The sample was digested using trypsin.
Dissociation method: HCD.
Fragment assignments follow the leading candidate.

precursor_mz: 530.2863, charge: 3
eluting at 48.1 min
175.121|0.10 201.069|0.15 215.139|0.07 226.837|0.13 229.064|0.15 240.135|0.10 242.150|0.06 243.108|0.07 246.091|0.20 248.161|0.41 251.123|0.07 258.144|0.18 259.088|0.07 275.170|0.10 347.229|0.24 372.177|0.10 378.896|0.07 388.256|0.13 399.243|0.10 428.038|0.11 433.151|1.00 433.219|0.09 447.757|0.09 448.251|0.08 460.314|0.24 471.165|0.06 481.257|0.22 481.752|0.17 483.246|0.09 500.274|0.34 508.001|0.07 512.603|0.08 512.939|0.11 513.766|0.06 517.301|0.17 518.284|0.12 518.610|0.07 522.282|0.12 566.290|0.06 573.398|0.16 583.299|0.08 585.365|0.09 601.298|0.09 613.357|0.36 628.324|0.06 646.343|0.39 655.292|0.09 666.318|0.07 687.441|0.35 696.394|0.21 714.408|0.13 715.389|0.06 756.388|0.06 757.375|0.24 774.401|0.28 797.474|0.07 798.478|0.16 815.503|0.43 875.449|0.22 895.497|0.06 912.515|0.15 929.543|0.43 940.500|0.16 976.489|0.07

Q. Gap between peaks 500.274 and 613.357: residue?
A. The step is 113.083; leucine or isoleucine (L/I) has residue mass 113.084 and matches it.

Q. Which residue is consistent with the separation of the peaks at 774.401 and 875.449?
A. The distance between the peaks is 101.048, which fits the residue mass of threonine (T), 101.048.

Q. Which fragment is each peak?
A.
275.170 → y2
388.256 → y3
517.301 → y4
646.343 → y5
774.401 → y6
875.449 → y7
976.489 → y8
258.144 → b2
500.274 → b4
613.357 → b5
714.408 → b6
601.298 → b10(2+)
628.324 → y5-H2O
756.388 → y6-H2O
757.375 → y6-NH3
240.135 → b2-H2O
483.246 → b4-NH3
696.394 → b6-H2O
585.365 → a5
372.177 → internal-EEL

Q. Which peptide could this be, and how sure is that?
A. KEELLTTQEELQK, probability 0.99
Looks chimeric with: MNQNLLVTK (2+), giving b2 246.091, y2 248.161, y3 347.229, y4 460.314, y5 573.398, y6 687.441, y7 815.503, y8 929.543